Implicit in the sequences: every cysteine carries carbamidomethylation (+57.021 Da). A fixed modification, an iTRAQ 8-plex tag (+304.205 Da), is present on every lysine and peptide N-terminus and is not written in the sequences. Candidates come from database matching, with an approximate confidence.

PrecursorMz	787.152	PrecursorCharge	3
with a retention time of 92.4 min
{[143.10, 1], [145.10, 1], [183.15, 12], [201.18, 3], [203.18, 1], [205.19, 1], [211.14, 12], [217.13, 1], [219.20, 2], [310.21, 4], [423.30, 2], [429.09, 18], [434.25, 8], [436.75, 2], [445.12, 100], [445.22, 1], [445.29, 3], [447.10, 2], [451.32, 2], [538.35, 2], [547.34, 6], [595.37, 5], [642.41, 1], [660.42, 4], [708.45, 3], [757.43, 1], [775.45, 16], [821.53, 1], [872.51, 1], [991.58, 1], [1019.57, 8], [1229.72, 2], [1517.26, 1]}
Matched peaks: 451.32 -> y1 | 538.35 -> y2 | 595.37 -> y3 | 708.45 -> y4 | 434.25 -> b1 | 547.34 -> b2 | 660.42 -> b3 | 775.45 -> b4 | 1019.57 -> b6 | 642.41 -> b3-H2O | 991.58 -> a6 | 310.21 -> int(PLV) | 423.30 -> int(IPLV)
Sequences that fit:
1) ELIDPFPIPLVIIGSK, very high
Modified residues: only the fixed ones | Elemental formula: C99[13C]14H187N23[15N]2O28 | Share of listed intensity explained: 27% | Backbone bonds with an ion: 9 of 15 | Observed mass: 2358.434 Da | Residues whose order the peaks leave open: P5-F6, P7-I12

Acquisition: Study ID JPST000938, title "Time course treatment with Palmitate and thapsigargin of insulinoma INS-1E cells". The sample was prepared from Rattus rattus. Sample details: material: INS-1E insulinoma cells; strain: INS-1E. Proteolysis: trypsin. MS2 spectra: HCD, acquired on LTQ Orbitrap Velos.